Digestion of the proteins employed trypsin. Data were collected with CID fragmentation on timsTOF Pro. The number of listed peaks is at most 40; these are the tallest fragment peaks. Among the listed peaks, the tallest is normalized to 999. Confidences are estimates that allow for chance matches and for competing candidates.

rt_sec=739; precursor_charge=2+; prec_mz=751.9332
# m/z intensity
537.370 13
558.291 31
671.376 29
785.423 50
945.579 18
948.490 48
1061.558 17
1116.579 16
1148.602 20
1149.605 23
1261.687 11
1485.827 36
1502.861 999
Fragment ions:
| m/z | ion |
|---|---|
| 558.291 | y6 |
| 671.376 | y7 |
| 785.423 | y8 |
| 948.490 | y9 |
| 1061.558 | y10 |
| 1148.602 | y11 |
| 1261.687 | y12 |
| 945.579 | b8 |
| 537.370 | b5-H2O |
| 1502.861 | prec |
| 1149.605 | y11 13C |
Sequence: KIISLYNIGPAASR
Probability: 0.99
Modifications: none | Chemical formula: C68H115N19O19 | Theoretical neutral mass: 1501.8617 Da | Precursor error: -6.5 ppm | Matched intensity: 96% | Cleavages seen: 7 of 13 | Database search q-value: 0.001 | Termini: one end was not made by the enzyme